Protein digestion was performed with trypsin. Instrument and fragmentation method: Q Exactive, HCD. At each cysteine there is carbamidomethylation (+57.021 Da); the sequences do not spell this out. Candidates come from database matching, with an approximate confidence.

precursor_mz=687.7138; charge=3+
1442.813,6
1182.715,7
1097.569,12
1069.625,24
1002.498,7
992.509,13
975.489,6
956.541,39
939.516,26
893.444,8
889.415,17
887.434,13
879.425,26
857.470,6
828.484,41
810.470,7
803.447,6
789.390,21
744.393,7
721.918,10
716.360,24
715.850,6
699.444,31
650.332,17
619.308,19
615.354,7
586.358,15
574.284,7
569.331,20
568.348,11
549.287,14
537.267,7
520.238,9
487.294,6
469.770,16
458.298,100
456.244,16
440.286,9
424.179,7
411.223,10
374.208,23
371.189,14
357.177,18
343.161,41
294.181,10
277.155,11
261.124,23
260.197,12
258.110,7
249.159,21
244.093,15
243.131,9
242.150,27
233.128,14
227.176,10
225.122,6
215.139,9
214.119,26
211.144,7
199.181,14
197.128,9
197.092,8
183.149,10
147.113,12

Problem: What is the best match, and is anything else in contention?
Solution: VNEIYPYLLQELQPTLK, secure, 99%

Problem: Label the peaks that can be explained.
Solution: {"147.113": "y1", "197.092": "b2-17", "197.128": "TL-18 internal", "199.181": "LL-28 internal", "214.119": "b2", "215.139": "TL internal", "227.176": "LL internal", "233.128": "YP-28 internal", "242.150": "LQ internal", "244.093": "NE internal", "249.159": "IY-28 internal", "258.110": "QE internal", "260.197": "y2", "261.124": "YP internal", "277.155": "IY internal", "343.161": "b3", "357.177": "NEI internal", "374.208": "IYP internal", "440.286": "y4-18", "456.244": "b4", "458.298": "y4", "469.770": "y8-18^2", "487.294": "PYLL internal", "520.238": "NEIY internal", "537.267": "IYPY internal", "568.348": "y5-18", "569.331": "y5-17", "586.358": "y5", "615.354": "PYLLQ internal", "619.308": "b5", "699.444": "y6", "716.360": "b6", "721.918": "y12^2", "744.393": "PYLLQE internal", "803.447": "y13^2", "810.470": "y7-18", "828.484": "y7", "879.425": "b7", "939.516": "y8-17", "956.541": "y8", "975.489": "b8-17", "992.509": "b8", "1069.625": "y9", "1182.715": "y10", "1442.813": "y12"}

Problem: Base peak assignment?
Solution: Ion: y4. m/z: 458.298. Corresponds to the last 4 residues (PTLK), charge 1+.

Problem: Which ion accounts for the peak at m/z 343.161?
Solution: mz=343.161; ion=b3; description=the first 3 residues (VNE), charge 1+

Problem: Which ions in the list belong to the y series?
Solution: y1, y2, y4, y5, y6, y7, y8, y9, y10, y12 and y13.

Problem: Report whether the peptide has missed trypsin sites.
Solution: It has none.